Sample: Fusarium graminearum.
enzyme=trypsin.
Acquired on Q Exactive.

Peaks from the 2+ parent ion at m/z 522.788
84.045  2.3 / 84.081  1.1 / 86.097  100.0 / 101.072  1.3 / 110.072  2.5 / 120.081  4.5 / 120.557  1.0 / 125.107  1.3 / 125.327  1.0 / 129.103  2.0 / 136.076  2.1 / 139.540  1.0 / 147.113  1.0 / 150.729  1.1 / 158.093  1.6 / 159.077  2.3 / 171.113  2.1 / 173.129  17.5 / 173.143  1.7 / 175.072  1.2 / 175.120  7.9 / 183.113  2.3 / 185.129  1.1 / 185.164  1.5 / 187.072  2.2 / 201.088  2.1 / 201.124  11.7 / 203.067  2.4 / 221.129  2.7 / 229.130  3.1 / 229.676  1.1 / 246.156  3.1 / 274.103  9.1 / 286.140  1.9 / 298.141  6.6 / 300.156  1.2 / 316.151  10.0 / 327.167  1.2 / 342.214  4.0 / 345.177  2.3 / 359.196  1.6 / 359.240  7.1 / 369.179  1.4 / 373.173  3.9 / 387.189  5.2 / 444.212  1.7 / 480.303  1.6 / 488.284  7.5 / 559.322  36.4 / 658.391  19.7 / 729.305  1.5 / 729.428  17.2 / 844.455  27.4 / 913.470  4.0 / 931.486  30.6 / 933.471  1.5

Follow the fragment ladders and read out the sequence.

At charge 2+, a precursor m/z of 522.788 gives a neutral mass of 1043.561 Da.

Take water plus a proton (19.018) as the start and read the y series from the C-terminus:
y1 175.120: +156.102 = R
y2 246.156: +71.036 = A
y3 359.240: +113.084 = L/I
y4 488.284: +129.044 = E
y5 559.322: +71.038 = A
y6 658.391: +99.069 = V
y7 729.428: +71.037 = A
y8 844.455: +115.027 = D
y9 931.486: +87.031 = S
Spacing between the final y ion and MH+: 113.08 = L/I

Start at 1.007 (a proton) and follow the b series from the N-terminus:
b2 201.124: +200.117 = a gap that may be L/I + S, or T + V (this step gives no order)
b3 316.151: +115.027 = D
b4 387.189: +71.038 = A

ISDAVAELAR, calculated mass 1043.561 Da, is the peptide that was matched. Note that the steps do not separate L from I.

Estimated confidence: 99%
Interpreted peaks:
ion	m/z
y1 +R	175.120
y2 +A	246.156
y3 +L	359.240
y4 +E	488.284
y5 +A	559.322
y6 +V	658.391
y7 +A	729.428
y8 +D	844.455
y9 +S	931.486
b2 +IS	201.124
b3 +D	316.151
b4 +A	387.189
y1-NH3	158.093
y2-NH3	229.130
y3-NH3	342.214
y9-H2O	913.470
b2-H2O	183.113
b3-H2O	298.141
b4-H2O	369.179
a2	173.129
a4	359.196
int. DA-CO	159.077
int. AV	171.113
int. SD-CO	175.072
int. LA	185.129
int. DA	187.072
int. AE	201.088
int. SD	203.067
int. SDA	274.103
int. DAV	286.140
int. VAE	300.156
int. SDAV	373.173
E-H2O immonium	84.045
L/I immonium	86.097